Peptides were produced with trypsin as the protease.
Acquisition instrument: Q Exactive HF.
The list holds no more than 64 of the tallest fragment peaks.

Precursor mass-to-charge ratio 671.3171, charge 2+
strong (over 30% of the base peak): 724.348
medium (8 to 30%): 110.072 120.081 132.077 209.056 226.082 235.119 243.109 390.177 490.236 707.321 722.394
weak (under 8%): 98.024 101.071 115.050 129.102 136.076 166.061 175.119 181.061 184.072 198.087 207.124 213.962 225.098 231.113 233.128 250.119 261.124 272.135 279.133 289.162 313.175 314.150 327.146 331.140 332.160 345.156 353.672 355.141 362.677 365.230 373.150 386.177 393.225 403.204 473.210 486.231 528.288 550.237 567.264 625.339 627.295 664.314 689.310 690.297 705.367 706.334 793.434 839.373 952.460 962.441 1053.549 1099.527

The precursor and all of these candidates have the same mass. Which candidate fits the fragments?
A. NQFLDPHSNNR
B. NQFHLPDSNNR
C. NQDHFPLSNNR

A, namely NQFLDPHSNNR.

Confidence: 99%
Peak annotations: y1 175.119 | y2 289.162 | y3 403.204 | y4 490.236 | y5 627.295 | y5²⁺ 314.150 | y6 724.348 | y6²⁺ 362.677 | y7 839.373 | y8 952.460 | y9 1099.527 | b2 243.109 | b3 390.177 | y2-NH3 272.135 | y3-NH3 386.177 | y4-NH3 473.210 | y6-H2O 706.334 | y6-NH3 707.321 | y6-H2O²⁺ 353.672 | b2-H2O 225.098 | b2-NH3 226.082 | b3-NH3 373.150 | b4-NH3 486.231 | int PH-CO 207.124 | int PH 235.119 | int PHSNN 550.237 | Imm-Q 101.071 | Imm-H 110.072 | Imm-F 120.081